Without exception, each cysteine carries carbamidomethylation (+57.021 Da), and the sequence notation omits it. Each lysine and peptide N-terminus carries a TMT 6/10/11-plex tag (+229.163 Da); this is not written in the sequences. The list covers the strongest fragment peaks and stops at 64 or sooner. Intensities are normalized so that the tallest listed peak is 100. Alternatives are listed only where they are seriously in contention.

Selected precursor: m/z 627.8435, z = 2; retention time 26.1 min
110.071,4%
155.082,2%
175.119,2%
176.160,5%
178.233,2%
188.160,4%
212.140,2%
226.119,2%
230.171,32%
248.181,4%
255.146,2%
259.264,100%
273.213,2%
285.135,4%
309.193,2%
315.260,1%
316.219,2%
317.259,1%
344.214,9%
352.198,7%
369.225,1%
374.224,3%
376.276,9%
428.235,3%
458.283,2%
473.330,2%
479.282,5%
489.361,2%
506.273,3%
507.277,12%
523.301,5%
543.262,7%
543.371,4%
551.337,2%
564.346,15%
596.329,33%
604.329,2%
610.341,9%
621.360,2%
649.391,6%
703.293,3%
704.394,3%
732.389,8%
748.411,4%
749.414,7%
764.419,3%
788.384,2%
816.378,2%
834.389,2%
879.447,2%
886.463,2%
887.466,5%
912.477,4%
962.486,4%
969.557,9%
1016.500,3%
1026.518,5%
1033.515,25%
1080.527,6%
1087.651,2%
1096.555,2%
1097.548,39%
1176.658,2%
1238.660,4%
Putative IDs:
#1 NYPQPGPPR: 65%
Measured neutral mass: 1253.672 Da
Interpreted peaks:
175.119 y1
230.171 tag ion
255.146 y2-NH3
316.219 a1
344.214 b1
352.198 y3-NH3
369.225 y3
479.282 a2
506.273 y5-NH3
507.277 b2
523.301 y5
604.329 b3
704.394 a4
732.389 b4
748.411 y7
886.463 b6

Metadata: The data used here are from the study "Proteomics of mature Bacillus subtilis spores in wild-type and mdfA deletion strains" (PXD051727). Sample: Bacillus subtilis PY79. Recorded for this sample: strain: PY79; material: mature spores; extract: high pH reversed-phase peptide fraction; fraction: 3. Protease: trypsin. Acquisition was done on Orbitrap Fusion.